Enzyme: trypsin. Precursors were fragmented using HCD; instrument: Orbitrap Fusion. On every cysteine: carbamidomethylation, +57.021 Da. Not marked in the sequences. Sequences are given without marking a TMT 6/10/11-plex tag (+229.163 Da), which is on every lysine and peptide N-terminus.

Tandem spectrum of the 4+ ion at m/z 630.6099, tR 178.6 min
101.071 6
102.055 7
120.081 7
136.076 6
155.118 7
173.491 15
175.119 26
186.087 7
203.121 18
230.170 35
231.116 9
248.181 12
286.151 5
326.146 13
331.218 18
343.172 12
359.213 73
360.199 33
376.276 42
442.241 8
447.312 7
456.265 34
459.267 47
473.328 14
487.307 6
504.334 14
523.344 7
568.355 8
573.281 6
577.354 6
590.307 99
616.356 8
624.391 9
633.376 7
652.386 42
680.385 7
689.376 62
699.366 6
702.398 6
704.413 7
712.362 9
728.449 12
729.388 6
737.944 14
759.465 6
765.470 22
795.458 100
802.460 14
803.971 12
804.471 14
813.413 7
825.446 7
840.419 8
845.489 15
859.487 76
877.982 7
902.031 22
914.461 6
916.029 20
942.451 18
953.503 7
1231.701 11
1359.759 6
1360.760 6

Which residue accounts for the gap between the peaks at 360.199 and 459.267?
Taking the difference yields 99.068, in agreement with valine (V), residue mass 99.068.

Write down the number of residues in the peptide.
It has 20 residues.

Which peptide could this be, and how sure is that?
- EPPVLITRPLEDQLVMVGQR, firm, 99%

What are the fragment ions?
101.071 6 Q immonium
102.055 7 E immonium
120.081 7 unassigned
136.076 6 unassigned
155.118 7 unassigned
173.491 15 unassigned
175.119 26 y1
186.087 7 internal GQ
203.121 18 internal VM-CO
230.170 35 tag ion
231.116 9 internal VM
248.181 12 unassigned
286.151 5 y2-NH3
326.146 13 unassigned
331.218 18 a1
343.172 12 y3-NH3
359.213 73 b1
360.199 33 y3
376.276 42 unassigned
442.241 8 y4-NH3
447.312 7 unassigned
456.265 34 b2
459.267 47 y4
473.328 14 unassigned
487.307 6 unassigned
504.334 14 unassigned
523.344 7 unassigned
568.355 8 b8(2+)
573.281 6 y5-NH3
577.354 6 unassigned
590.307 99 y5
616.356 8 unassigned
624.391 9 a4
633.376 7 unassigned
652.386 42 b4
680.385 7 unassigned
689.376 62 y6
699.366 6 unassigned
702.398 6 unassigned
704.413 7 unassigned
712.362 9 unassigned
728.449 12 unassigned
729.388 6 unassigned
737.944 14 b11(2+)
759.465 6 unassigned
765.470 22 b5
795.458 100 b12(2+)
802.460 14 y7
803.971 12 unassigned
804.471 14 unassigned
813.413 7 unassigned
825.446 7 unassigned
840.419 8 unassigned
845.489 15 unassigned
859.487 76 b13(2+)
877.982 7 y15(2+)
902.031 22 unassigned
914.461 6 unassigned
916.029 20 b14(2+)
942.451 18 unassigned
953.503 7 unassigned
1231.701 11 unassigned
1359.759 6 unassigned
1360.760 6 unassigned

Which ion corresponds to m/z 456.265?
The peak at m/z 456.265 comes from b2, that is, the first 2 residues (EP), charge 1+.

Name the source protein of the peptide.
Myosin-binding protein C, cardiac-type (A0A8D1JYK6), residues 606 to 625; the same sequence is also encoded elsewhere (other genes: 28).

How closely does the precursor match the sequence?
The error is -1.6 ppm relative to the theoretical m/z of 630.6109.

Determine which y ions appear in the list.
y1, y3, y4, y5, y6, y7 and y15.